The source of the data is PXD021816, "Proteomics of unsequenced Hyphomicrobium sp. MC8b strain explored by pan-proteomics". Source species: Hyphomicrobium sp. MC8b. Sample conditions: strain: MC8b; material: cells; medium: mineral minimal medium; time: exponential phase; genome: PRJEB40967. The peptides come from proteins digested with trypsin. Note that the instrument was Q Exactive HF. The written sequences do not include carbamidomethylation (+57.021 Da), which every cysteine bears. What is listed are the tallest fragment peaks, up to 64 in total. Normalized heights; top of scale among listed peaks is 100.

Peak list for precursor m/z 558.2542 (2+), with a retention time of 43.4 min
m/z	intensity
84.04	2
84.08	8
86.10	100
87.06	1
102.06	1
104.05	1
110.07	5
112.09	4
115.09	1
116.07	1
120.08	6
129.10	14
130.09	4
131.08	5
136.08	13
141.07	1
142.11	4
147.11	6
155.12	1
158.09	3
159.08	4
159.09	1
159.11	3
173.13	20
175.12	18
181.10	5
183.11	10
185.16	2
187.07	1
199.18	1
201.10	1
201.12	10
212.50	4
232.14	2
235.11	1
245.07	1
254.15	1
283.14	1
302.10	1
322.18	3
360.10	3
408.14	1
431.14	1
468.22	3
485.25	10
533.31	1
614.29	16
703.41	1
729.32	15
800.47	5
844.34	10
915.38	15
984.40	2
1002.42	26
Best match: ISADDEYFR (high)
Theoretical neutral mass: 1114.4931 Da
Precursor error: +0.7 ppm
Matched intensity: 80%
Bonds covered: 8 of 8
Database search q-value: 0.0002
From protein: Putative proteasome-type protease (SAMN04488557_3095, A0A1I7NRR3)
Position in protein: 215-223
Annotation: 86.10 immonium L/I, 1002.42 y8, 173.13 a2, 175.12 y1, 614.29 y4, 915.38 y7, 729.32 y5, 136.08 immonium Y, 183.11 b2-18, 844.34 y6, 201.12 b2, 485.25 y3, 120.08 immonium F, 131.08 int. SA-28, 159.08 int. SA, 112.09 immonium R-17, 322.18 y2, 158.09 y1-17, 360.10 int. DDE, 468.22 y3-17, 84.04 immonium E-18, 984.40 y8-18, 254.15 b3-18, 187.07 int. AD, 102.06 immonium E, 245.07 int. DE, 302.10 int. ADD, 408.14 int. DEY, 141.07 int. SA-18, 431.14 int. ADDE